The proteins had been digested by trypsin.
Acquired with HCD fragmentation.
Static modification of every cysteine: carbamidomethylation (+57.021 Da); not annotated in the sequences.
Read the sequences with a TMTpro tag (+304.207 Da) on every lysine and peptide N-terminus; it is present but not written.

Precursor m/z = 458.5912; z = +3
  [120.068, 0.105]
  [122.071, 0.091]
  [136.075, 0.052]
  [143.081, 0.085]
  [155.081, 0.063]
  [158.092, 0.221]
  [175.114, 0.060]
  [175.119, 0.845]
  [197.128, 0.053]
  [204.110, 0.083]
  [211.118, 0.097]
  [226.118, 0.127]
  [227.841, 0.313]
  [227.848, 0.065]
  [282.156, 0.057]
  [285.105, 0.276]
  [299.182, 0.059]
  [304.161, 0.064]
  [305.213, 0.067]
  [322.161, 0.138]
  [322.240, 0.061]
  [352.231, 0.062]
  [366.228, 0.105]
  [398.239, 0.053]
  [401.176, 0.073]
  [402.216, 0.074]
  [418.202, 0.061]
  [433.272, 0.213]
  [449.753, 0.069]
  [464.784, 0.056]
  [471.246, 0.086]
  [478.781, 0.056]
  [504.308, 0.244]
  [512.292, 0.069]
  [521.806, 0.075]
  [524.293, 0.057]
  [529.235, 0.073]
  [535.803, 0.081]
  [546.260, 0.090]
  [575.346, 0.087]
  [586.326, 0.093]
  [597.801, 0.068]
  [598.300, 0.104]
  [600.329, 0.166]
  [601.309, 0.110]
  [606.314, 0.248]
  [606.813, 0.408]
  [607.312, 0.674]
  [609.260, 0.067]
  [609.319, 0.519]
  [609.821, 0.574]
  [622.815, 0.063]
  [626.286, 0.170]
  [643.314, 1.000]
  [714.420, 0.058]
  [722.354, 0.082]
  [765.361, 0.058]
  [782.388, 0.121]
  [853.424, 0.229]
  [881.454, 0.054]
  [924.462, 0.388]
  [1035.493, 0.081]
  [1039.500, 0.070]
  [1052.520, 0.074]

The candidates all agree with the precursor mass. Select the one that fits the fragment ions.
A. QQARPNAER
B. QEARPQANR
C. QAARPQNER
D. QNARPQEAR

Choice C (QAARPQNER). b and y ions matched: 6 for A, 4 for B, 14 for C and 4 for D.

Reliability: confident
Peak identities: int AA 143.081 | y1-NH3 158.092 | y1 175.119 | int PQ 226.118 | int AAR 299.182 | y2 304.161 | whole tag 305.213 | y5^2 322.161 | b4^2 366.228 | y3-NH3 401.176 | y3 418.202 | b1 433.272 | y8^2 471.246 | b6^2 478.781 | b2 504.308 | y4-NH3 529.235 | b7^2 535.803 | y4 546.260 | b3 575.346 | b8^2 600.329 | y5-NH3 626.286 | y5 643.314 | b4-NH3 714.420 | y6-NH3 782.388 | y7-NH3 853.424 | y8-NH3 924.462